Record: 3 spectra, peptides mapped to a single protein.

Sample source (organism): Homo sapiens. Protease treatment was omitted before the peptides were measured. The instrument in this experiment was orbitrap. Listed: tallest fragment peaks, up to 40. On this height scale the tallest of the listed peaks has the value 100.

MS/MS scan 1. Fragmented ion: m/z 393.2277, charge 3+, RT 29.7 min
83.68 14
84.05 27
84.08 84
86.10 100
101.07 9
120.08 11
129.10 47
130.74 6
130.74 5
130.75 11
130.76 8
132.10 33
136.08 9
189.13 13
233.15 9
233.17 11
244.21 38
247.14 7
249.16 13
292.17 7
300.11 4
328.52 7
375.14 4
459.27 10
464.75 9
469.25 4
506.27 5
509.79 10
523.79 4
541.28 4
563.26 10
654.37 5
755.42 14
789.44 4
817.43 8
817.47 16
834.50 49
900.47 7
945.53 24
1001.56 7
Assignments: 132.10 [y1+], 233.15 [y2+], 292.17 [b2+], 817.47 [b6+], 945.53 [b7+], 523.79 [b8++], 755.42 [y6-H2O+], 464.75 [b7-NH3++], 541.28 [internal QRQQ], 84.05 [immonium Q-NH3], 84.08 [immonium K-NH3], 86.10 [immonium L/I], 101.07 [immonium Q], 136.08 [immonium Y]
Peptide: KYIQRQQTI
How sure: very strong

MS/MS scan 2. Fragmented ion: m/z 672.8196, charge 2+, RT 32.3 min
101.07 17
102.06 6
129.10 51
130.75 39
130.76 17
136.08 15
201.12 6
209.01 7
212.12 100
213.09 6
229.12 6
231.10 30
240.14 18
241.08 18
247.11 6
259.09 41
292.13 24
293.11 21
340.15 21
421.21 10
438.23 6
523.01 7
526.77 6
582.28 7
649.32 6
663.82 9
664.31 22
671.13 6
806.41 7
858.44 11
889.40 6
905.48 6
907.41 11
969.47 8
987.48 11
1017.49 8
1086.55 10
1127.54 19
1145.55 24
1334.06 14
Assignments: 438.23 [y3+], 858.44 [y6+], 987.48 [y7+], 1086.55 [y8+], 259.09 [b2+], 907.41 [b7+], 582.28 [b9++], 292.13 [y2-H2O+], 293.11 [y2-NH3+], 421.21 [y3-NH3+], 969.47 [y7-H2O+], 241.08 [b2-H2O+], 340.15 [b3-H2O+], 889.40 [b7-H2O+], 1017.49 [b8-H2O+], 1145.55 [b9-H2O+], 102.06 [a1+], 231.10 [a2+], 663.82 [prec-H2O++], 664.31 [prec-NH3++], 201.12 [internal EV-CO], 229.12 [internal EV], 101.07 [immonium Q], 136.08 [immonium Y]
Peptide: EEVEKYEKQY
How sure: very strong

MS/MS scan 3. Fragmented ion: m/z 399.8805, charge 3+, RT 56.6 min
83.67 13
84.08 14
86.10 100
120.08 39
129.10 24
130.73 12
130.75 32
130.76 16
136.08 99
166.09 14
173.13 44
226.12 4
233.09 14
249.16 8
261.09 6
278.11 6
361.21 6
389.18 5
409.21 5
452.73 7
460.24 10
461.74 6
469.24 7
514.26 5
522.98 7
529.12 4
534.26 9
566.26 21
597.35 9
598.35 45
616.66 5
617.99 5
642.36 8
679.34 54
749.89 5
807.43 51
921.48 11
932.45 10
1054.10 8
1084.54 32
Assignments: 166.09 [y1+], 566.26 [y4+], 679.34 [y5+], 807.43 [y6+], 921.48 [y7+], 1084.54 [y8+], 452.73 [y7-NH3++], 534.26 [y8-NH3++], 249.16 [a2+], 278.11 [internal YN], 514.26 [internal IRED], 84.08 [immonium K-NH3], 86.10 [immonium L/I], 120.08 [immonium F], 136.08 [immonium Y]
Peptide: LYNKIREDF
How sure: very strong

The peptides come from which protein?
Interferon-induced GTP-binding protein Mx2 (MX2, P20592).

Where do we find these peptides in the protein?
KYIQRQQTI (251-259), LYNKIREDF (450-458), EEVEKYEKQY (478-487).

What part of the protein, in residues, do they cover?
Covered residues: 28/715 (4%).